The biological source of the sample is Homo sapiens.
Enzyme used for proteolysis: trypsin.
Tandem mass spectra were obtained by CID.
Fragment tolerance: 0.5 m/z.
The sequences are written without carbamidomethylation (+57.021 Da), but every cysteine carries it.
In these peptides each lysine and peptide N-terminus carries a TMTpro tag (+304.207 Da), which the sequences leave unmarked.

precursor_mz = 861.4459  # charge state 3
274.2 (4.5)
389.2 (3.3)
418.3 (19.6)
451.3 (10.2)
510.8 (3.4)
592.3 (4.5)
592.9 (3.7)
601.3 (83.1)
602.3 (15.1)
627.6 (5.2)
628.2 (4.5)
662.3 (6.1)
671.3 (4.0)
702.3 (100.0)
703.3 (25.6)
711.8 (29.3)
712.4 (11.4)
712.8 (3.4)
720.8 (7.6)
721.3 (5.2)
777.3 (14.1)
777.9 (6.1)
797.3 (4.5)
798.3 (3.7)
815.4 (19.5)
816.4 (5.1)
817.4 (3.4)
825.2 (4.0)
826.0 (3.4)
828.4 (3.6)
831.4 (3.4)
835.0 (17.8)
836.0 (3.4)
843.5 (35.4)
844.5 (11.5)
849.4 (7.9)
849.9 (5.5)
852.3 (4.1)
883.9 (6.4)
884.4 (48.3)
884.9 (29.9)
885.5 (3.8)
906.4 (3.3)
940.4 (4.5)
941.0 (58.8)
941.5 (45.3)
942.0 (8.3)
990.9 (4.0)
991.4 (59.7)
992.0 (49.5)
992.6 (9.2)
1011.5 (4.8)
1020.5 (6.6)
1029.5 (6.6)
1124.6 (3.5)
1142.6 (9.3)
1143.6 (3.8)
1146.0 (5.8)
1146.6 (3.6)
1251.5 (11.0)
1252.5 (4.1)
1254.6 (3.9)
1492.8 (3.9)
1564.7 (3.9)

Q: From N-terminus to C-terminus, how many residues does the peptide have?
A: The peptide is 20 residues long.

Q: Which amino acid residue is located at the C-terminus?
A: Arginine, symbol R.

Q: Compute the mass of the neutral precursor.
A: Computed: 2581.316 Da. Method: (m/z − 1.00728) × 3.

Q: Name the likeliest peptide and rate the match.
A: {"IPDQDFYASVLDVLTPDDVR": 0.99}

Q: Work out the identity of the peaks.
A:
y2+ 274.2
y3+ 389.2
b1+ 418.3
y5+ 601.3
y5+ isotope 602.3
y6+ 702.3
y6+ isotope 703.3
b10-H2O++ 711.8
b10++ 720.8
b11++ 777.3
y7-H2O+ 797.3
y7+ 815.4
y7+ isotope 816.4
b12++ 835.0
b13++ 884.4
b14++ 941.0
b15++ 991.4
y9-H2O+ 1011.5
b6+ 1020.5
y9+ 1029.5
y10-H2O+ 1124.6
y10+ 1142.6
y10+ isotope 1143.6
b18-H2O++ 1146.0
b8+ 1254.6

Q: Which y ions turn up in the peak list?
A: y2, y3, y5, y6, y7, y9 and y10.